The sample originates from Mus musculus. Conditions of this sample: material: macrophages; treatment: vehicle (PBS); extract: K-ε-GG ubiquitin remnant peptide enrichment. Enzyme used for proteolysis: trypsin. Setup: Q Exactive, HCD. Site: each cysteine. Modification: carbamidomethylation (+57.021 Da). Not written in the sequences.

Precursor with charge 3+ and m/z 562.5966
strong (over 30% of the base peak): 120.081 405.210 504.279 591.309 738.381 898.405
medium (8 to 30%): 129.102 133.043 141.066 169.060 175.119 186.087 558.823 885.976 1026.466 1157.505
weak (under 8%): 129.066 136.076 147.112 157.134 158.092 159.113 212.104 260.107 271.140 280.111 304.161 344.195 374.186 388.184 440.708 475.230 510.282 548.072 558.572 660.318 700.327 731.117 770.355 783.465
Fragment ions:
- 175.12: y1
- 304.16: y2
- 405.21: y3
- 504.28: y4
- 591.31: y5
- 738.38: y6
- 898.41: y7
- 1026.47: y8
- 1157.51: y9
- 700.33: y10^2
- 186.09: b2
- 660.32: b5
- 388.18: y3-NH3
- 169.06: b2-NH3
- 770.36: b6-H2O
- 158.09: a2
- 260.11: int MQ
- 344.20: int TK(+114.04)
- 374.19: int K(+114.04)M
- 475.23: int TK(+114.04)M
- 120.08: imm(F)
- 133.04: imm(C(cam))
Sequences that fit: {"ANTK(+114.04)MQCFSVTER": 0.99}
Molecular formula: C68H112N22O24S2 | Precursor error: +1.1 ppm | Explained intensity: 81% | Backbone bonds with an ion: 11 of 12 | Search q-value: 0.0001 | From protein: Growth arrest-specific protein 6 (Gas6, Q61592) | Location: 461-473 | Taxon: Mus musculus | Stretches of unproven order: A1-N2